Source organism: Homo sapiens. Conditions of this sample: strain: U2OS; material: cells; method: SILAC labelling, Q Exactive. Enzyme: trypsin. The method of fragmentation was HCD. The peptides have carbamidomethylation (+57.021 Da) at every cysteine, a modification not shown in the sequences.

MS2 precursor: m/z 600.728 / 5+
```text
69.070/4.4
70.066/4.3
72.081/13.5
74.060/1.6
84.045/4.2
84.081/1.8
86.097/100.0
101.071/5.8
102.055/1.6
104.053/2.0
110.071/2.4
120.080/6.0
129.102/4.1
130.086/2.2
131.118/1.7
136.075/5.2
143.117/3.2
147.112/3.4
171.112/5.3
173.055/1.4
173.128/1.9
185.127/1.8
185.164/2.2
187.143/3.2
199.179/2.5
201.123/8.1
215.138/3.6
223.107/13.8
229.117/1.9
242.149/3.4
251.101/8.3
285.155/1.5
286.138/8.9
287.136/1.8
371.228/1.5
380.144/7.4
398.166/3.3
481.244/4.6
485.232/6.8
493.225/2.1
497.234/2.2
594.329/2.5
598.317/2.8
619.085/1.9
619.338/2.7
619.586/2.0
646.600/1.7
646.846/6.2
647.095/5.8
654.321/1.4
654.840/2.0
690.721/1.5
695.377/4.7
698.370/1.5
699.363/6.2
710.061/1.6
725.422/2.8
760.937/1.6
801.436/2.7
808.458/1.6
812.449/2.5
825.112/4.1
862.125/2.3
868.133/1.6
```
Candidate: IGDLQAFQGHGAGNLAGLKGRLDYLSSLK
Certainty: very likely, 90%
Modifications: none
Bonds covered: 8 of 28
Precursor neutral mass: 2998.604 Da
Stretches of unproven order: I1-G2, L4-Q5, F7-G9, H10-L15, G17-L28
Ion assignments: 74.060 y1^2; 84.045 immonium Q-NH3; 84.081 immonium K-NH3; 86.097 immonium L/I; 101.071 immonium Q; 110.071 immonium H; 120.080 immonium F; 129.102 y1-H2O; 130.086 y1-NH3; 136.075 immonium Y; 143.117 a2; 147.112 y1; 171.112 b2; 173.055 GD internal; 173.128 LS-CO internal; 185.127 LA internal; 201.123 LS internal; 229.117 DL internal; 242.149 LQ internal; 285.155 GNL internal; 286.138 b3; 598.317 b6; 690.721 y20^3; 725.422 y13^2; 760.937 y14^2; 801.436 y23^3; 825.112 y24^3